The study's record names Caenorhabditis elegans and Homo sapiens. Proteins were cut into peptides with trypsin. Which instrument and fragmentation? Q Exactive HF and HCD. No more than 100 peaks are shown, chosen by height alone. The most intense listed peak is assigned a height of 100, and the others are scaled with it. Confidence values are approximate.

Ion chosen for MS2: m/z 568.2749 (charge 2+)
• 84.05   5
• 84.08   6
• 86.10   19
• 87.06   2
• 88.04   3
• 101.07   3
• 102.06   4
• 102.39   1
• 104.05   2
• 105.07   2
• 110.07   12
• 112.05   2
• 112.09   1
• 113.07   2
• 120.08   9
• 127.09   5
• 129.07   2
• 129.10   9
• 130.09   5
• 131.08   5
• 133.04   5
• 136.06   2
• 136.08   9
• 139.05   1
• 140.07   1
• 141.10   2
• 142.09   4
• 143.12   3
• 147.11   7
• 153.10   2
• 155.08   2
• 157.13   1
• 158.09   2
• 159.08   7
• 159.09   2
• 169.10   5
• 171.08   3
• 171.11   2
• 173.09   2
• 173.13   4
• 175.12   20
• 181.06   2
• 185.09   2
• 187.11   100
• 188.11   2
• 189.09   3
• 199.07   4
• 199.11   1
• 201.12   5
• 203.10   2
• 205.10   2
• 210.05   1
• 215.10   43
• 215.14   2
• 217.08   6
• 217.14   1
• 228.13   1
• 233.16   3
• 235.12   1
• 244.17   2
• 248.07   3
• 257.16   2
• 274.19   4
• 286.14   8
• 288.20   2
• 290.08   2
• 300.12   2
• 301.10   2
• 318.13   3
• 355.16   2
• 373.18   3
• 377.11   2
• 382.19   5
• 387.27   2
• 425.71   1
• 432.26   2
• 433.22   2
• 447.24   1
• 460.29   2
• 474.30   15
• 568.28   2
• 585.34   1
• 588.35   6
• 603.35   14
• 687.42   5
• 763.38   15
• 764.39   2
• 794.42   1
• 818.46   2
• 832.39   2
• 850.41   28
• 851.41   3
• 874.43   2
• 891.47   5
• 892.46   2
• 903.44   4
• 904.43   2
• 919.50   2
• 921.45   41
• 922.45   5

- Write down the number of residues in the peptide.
  A total of 10 residues.

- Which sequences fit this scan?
  DVASC(+57.02)ESLVR 0.99

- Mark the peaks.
  y1 175.12
y2 274.19
y3 387.27
y4 474.30
y5 603.35
y6 763.38
y6++ 382.19
y7 850.41
y7++ 425.71
y8 921.45
b2 215.10
b3 286.14
y1-NH3 158.09
y2-NH3 257.16
y5-H2O 585.34
y6-H2O++ 373.18
y7-H2O 832.39
y8-H2O 903.44
y8-NH3 904.43
b4-H2O 355.16
a1 88.04
a2 187.11
internal AS-CO 131.08
internal VA-CO 143.12
internal AS 159.08
internal VA 171.11
internal SL-CO 173.13
internal ES-CO 189.09
internal ES-H2O 199.07
internal SL 201.12
internal ES 217.08
internal SC(+57.02) 248.07
internal C(+57.02)E 290.08
internal SC(+57.02)E 377.11
Imm-E-H2O 84.05
Imm-L/I 86.10
Imm-E 102.06
Imm-R-NH3 112.09
Imm-C(cam) 133.04
a2 M+1 188.11
y6 M+1 764.39
y7 M+1 851.41
y8 M+1 922.45

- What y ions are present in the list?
  y1, y2, y3, y4, y5, y6, y7 and y8.

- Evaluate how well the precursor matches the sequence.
  The deviation from the calculated m/z of 568.2742 is +1.2 ppm.

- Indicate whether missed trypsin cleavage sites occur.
  None were missed.